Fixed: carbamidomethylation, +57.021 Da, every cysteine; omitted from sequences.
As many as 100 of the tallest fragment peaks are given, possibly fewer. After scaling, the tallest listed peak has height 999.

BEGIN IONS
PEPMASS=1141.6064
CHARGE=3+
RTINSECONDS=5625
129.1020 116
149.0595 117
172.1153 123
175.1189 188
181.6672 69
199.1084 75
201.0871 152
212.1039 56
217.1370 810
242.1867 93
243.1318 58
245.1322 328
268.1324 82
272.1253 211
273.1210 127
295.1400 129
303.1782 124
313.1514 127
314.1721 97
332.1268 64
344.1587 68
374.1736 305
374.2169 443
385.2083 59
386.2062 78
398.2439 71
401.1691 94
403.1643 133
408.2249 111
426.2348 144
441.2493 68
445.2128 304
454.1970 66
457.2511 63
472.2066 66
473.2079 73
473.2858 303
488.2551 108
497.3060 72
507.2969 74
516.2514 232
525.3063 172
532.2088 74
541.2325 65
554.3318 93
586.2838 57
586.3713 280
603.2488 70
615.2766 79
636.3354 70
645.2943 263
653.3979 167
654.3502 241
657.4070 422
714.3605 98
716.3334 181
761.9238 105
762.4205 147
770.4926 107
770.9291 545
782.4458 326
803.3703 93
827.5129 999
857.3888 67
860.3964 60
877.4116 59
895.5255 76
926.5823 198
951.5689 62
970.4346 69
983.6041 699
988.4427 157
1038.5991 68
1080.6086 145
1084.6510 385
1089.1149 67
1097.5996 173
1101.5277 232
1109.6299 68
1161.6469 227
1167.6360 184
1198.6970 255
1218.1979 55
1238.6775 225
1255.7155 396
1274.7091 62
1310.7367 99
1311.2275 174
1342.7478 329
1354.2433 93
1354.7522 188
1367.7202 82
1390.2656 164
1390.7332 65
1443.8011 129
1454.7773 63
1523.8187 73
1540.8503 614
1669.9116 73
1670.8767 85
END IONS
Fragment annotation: 827.5129 [y8]; 217.1370 [a2]; 983.6041 [y10]; 1540.8503 [y16]; 770.9291 [y16^2]; 374.2169 [y3]; 657.4070 [y6]; 1255.7155 [y13]; 1084.6510 [y11]; 1342.7478 [y14]; 245.1322 [b2]; 374.1736 [b3]; 445.2128 [b4]; 473.2858 [y4]; 586.3713 [y5]; 645.2943 [b6]; 1198.6970 [y12]; 516.2514 [b5]; 1101.5277 [b11]; 1161.6469 [y24^2]; 272.1253 [int EAA]; 926.5823 [y9]; 175.1189 [y1]; 1354.7522 [y28^2 13C]; 716.3334 [b7]; 1311.2275 [y27^2 13C]; 1097.5996 [y23^2]; 525.3063 [int PGGTIV]; 988.4427 [b10]; 201.0871 [int EA]; 762.4205 [y16-17^2]; 426.2348 [int PGGTI]; 1443.8011 [y15]; 273.1210 [int SGQ]; 313.1514 [int PGGT]; 303.1782 [y2]; 488.2551 [a5]; 770.4926 [y7]; 761.9238 [y16-18^2]; 1310.7367 [y27^2]; 314.1721 [int IEA]; 401.1691 [int EAAE]; 242.1867 [int LK]; 1354.2433 [y28^2]; 803.3703 [b8]; 386.2062 [int SGQL]; 199.1084 [int PT]; 1523.8187 [y16-17]; 970.4346 [b10-18]; 344.1587 [int ASGQ]; 385.2083 [int IEAA]; 212.1039 [int PGG]; 1218.1979 [y25^2]
Match: MIEAAEASGQLKPGGTIVEPTSGNTGVGLALVAQR, probability 99%
PTMs: none
Cleavages seen: 26 of 34
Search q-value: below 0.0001
Protein: Probable cystathionine beta-synthase Rv1077 (cbs, P9WP51)
Residues: 51-85
Neutral mass: 3421.797 Da
Residues whose order the peaks leave open: M1-I2, G9-Q10, P13-E19

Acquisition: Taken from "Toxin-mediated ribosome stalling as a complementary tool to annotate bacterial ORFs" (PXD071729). Source species: Mycobacterium tuberculosis H37Rv. The peptides result from digestion with trypsin. Measured on Orbitrap Eclipse.